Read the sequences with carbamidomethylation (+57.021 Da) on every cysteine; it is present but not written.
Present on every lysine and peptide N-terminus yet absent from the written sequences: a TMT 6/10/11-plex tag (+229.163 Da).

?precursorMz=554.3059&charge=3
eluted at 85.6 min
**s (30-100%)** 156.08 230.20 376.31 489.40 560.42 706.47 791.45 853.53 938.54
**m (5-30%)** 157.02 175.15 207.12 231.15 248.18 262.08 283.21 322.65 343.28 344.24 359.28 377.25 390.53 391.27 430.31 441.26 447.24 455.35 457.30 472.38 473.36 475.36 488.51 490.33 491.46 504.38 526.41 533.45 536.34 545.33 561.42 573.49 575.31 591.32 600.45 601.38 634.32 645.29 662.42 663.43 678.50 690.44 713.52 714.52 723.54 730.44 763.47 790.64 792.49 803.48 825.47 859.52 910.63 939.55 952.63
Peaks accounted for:
376.31: y1 +K
489.40: y2 +L
560.42: y3 +A
723.54: y4 +Y
359.28: b1 +E
591.32: b3 +MT
662.42: b4 +A
791.45: b5 +E
938.54: b6 +F
706.47: y4-NH3
377.25: y1 isotope
561.42: y3 isotope
663.43: b4 isotope
792.49: b5 isotope
939.55: b6 isotope
Sequence: EMTAEFYALK (99%)
PTMs: only the fixed ones | Mass error: +0.7 ppm | Backbone bonds with an ion: 8 of 9 | Protein's organism: Homo sapiens

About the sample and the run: The sample under study is from Homo sapiens. Digest: trypsin. Instrument: Orbitrap Fusion, HCD. Fragment m/z values are accurate only to about 0.5.